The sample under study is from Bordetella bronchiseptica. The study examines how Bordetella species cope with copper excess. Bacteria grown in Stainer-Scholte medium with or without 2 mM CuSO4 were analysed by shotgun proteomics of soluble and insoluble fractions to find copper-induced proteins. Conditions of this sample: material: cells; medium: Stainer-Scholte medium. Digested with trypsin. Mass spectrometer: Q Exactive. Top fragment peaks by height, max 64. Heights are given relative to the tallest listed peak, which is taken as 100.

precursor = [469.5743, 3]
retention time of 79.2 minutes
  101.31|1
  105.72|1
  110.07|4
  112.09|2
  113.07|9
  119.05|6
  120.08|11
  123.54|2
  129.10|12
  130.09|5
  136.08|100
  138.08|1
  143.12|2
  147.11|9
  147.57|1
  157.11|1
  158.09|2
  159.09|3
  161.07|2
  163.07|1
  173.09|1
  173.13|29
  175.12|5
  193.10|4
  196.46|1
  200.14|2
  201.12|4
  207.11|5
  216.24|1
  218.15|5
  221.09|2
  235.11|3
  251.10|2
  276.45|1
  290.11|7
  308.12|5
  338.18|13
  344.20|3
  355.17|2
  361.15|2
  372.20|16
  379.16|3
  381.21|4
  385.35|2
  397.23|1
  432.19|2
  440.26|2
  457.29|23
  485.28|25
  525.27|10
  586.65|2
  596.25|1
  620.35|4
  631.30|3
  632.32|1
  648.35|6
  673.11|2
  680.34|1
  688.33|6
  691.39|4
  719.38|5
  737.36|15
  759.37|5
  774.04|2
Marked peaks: 147.11 y1+ | 218.15 y2+ | 381.21 y3+ | 525.27 y5+ | 688.33 y6+ | 759.37 y7+ | 372.20 b3+ | 485.28 b4+ | 648.35 b5+ | 719.38 b6+ | 129.10 y1-H2O+ | 130.09 y1-NH3+ | 200.14 y2-H2O+ | 201.12 y2-NH3+ | 355.17 b3-NH3+ | 344.20 a3+ | 457.29 a4+ | 620.35 a5+ | 691.39 a6+ | 193.10 internal YG-CO | 207.11 internal YA-CO | 221.09 internal YG | 235.11 internal YA | 251.10 internal SY | 290.11 internal YGS-H2O | 308.12 internal YGS | 379.16 internal AYGS | 112.09 immonium R-NH3 | 136.08 immonium Y
Sequence: RTNLYAYGSYAK, 0.99
Calculated monoisotopic mass: 1405.6990 Da; Matched intensity: 67%; Cleavages seen: 8 of 11; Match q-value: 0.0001; Organism: Bordetella bronchiseptica; Precursor neutral mass: 1405.701 Da